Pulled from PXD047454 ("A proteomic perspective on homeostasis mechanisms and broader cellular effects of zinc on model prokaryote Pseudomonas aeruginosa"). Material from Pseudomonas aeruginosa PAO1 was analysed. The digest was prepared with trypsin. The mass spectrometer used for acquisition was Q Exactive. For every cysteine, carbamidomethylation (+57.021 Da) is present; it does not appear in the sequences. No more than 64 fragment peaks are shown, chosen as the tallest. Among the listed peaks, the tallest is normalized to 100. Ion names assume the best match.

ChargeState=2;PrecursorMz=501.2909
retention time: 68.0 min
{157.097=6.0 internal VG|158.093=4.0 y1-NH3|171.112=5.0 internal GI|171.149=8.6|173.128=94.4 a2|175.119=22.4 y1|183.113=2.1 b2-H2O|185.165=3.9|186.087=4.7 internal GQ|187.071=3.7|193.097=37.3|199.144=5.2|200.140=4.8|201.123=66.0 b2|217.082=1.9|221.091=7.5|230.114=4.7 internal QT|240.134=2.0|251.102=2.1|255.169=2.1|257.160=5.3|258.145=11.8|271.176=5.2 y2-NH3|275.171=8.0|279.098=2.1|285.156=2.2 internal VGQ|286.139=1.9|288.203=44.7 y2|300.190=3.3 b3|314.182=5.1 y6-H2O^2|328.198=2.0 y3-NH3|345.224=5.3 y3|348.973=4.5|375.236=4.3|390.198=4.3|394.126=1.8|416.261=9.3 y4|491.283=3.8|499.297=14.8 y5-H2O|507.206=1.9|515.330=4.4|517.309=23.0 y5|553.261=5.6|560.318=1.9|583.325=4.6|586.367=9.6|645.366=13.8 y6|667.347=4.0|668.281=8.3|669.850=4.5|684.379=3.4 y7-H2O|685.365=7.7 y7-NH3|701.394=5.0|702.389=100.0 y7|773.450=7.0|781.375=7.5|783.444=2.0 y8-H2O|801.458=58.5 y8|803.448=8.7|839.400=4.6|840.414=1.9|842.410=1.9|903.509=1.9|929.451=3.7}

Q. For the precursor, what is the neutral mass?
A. Multiplying (m/z − 1.00728) by 2 gives a neutral mass of 1000.567 Da.

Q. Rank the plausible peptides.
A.
1. SLVGQTAGIR	0.99

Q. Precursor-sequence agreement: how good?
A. Compared with the calculated m/z (501.2905), the error amounts to +0.7 ppm.